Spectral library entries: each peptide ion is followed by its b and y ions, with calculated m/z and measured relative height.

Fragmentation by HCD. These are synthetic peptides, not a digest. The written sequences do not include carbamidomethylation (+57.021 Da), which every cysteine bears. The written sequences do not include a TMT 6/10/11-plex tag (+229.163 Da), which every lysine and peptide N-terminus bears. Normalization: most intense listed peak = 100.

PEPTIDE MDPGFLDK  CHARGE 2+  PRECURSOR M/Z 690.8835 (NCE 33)
361.211 = 14% (b1); 376.276 = 38% (y1); 476.238 = 100% (b2); 491.303 = 7% (y2); 604.387 = 7% (y3);
905.529 = 55% (y6); 1005.491 = 10% (b7); 1020.556 = 3% (y7)

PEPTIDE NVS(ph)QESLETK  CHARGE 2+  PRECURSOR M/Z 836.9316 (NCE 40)
344.213 = 100% (b1); 376.276 = 46% (y1); 443.282 = 21% (b2); 477.323 = 42% (y2); 606.366 = 24% (y3);
719.450 = 15% (y4); 806.482 = 18% (y5); 935.525 = 10% (y6)

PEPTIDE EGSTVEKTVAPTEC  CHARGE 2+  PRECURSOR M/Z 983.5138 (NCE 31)
179.048 = 8% (y1); 308.091 = 5% (y2); 359.213 = 75% (b1); 409.139 = 4% (y3); 416.234 = 13% (b2);
506.192 = 44% (y4); 577.229 = 20% (y5); 595.345 = 15% (b7^2); 604.314 = 5% (b4); 645.869 = 25% (b8^2);
695.403 = 49% (b9^2); 703.382 = 8% (b5); 730.922 = 100% (b10^2); 779.448 = 7% (b11^2); 829.972 = 19% (b12^2);
832.425 = 8% (b6); 894.493 = 29% (b13^2); 1189.683 = 5% (b7); 1389.799 = 9% (b9); 1460.836 = 10% (b10);
1607.815 = 6% (y13)

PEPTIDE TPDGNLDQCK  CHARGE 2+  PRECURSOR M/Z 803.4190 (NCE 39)
331.218 = 100% (b1); 376.276 = 36% (y1); 536.306 = 30% (y2); 543.298 = 55% (b3); 600.319 = 5% (b4);
638.314 = 8% (y9^2); 664.365 = 65% (y3); 714.362 = 13% (b5); 779.392 = 24% (y4); 827.446 = 7% (b6);
892.476 = 10% (y5); 942.473 = 27% (b7); 1006.519 = 3% (y6); 1063.540 = 34% (y7); 1070.532 = 5% (b8);
1178.567 = 5% (y8); 1230.562 = 2% (b9); 1275.620 = 42% (y9)

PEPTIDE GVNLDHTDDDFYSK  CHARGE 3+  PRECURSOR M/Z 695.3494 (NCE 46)
287.192 = 29% (b1); 376.276 = 24% (y1); 386.260 = 34% (b2); 433.240 = 13% (b6^2); 463.308 = 40% (y2);
483.764 = 2% (b7^2); 500.303 = 88% (b3); 541.277 = 2% (b8^2); 598.791 = 2% (b9^2); 613.387 = 20% (b4);
626.371 = 18% (y3); 656.304 = 2% (b10^2); 728.414 = 100% (b5); 773.440 = 8% (y4); 865.473 = 1% (b6);
888.466 = 2% (y5); 1003.493 = 1% (y6); 1118.520 = 1% (y7)

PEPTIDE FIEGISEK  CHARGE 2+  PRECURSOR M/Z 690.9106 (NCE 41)
376.276 = 46% (y1); 377.239 = 100% (b1); 490.323 = 37% (b2); 505.318 = 17% (y2); 592.350 = 50% (y3);
619.365 = 41% (b3); 676.387 = 48% (b4); 705.434 = 9% (y4); 762.456 = 41% (y5); 789.471 = 22% (b5);
876.503 = 11% (b6); 891.498 = 26% (y6); 1004.583 = 20% (y7); 1005.545 = 10% (b7)

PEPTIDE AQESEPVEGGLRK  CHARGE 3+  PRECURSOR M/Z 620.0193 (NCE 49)
301.207 = 90% (b1); 323.234 = 3% (y3^2); 376.276 = 100% (y1); 380.256 = 42% (y5^2); 429.266 = 87% (b2);
444.777 = 3% (y6^2); 532.377 = 4% (y2); 542.837 = 32% (y8^2); 558.308 = 95% (b3); 645.341 = 77% (b4);
702.482 = 4% (y4); 715.396 = 5% (y11^2); 759.504 = 23% (y5); 774.383 = 86% (b5); 888.546 = 9% (y6);
987.615 = 7% (y7); 1084.668 = 25% (y8); 1300.742 = 4% (y10)